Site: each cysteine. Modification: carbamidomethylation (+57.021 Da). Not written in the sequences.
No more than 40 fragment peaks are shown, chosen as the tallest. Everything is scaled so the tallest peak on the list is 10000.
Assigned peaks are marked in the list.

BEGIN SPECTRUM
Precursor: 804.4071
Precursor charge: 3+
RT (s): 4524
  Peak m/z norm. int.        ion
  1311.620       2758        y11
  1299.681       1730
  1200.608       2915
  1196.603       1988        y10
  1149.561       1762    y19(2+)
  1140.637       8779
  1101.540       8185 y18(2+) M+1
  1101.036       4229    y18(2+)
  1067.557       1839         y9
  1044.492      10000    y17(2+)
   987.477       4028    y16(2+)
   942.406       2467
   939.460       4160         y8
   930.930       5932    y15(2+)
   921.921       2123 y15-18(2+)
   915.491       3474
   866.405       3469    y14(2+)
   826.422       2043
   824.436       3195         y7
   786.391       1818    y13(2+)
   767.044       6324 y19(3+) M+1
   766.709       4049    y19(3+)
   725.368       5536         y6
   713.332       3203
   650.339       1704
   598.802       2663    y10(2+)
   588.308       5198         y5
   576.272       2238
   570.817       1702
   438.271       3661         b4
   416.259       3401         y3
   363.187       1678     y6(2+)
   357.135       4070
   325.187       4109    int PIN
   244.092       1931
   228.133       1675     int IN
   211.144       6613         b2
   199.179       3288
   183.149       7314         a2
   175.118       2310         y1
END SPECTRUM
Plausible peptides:
- LPINIECFIDEKDVHGDLQR [0.99]
Modified residues: only the fixed ones | Chemical formula: C105H167N29O34S | Theoretical neutral mass: 2410.1951 Da | Mass error: +1.8 ppm | Share of listed intensity explained: 74% | Backbone bonds with an ion: 16 of 19 | Neutral mass: 2410.199 Da | Stretches of unproven order: F8-I9, G16-D17, L18-Q19

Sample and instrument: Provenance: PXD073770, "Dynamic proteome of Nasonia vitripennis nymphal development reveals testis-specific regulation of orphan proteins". Species: Nasonia vitripennis. Digested with trypsin. Measured on Q Exactive HF.